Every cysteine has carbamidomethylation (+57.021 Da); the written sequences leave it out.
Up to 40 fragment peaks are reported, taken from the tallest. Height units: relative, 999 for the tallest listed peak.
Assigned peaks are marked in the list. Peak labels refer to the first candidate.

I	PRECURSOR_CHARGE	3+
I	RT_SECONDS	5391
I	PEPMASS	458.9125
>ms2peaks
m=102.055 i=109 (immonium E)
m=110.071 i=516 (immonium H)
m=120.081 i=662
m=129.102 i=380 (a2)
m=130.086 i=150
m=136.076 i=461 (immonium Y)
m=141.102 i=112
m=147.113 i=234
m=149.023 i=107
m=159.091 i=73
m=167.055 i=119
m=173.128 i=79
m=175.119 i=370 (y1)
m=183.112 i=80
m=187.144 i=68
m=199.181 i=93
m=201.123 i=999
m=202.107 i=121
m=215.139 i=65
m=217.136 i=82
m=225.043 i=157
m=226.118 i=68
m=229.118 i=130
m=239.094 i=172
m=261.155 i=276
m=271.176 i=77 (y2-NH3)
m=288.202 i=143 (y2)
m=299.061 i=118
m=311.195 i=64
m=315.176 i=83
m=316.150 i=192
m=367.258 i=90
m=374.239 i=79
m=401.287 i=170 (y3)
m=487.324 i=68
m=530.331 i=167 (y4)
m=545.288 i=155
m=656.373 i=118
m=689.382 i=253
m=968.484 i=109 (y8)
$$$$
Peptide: VGIHGMSYEILR, probability 90%
Theoretical neutral mass: 1373.7126 Da
Precursor error: +2.3 ppm
Intensity explained: 33%
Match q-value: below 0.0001
Precursor neutral mass: 1373.716 Da
Residues whose order the peaks leave open: V1-H4, G5-Y8

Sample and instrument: The origin of the sample is Schistosoma mansoni. Conditions of this sample: material: male posterior third (back end); time: adult, 45 days after mouse infection; sex: male. Proteolytic enzyme: trypsin.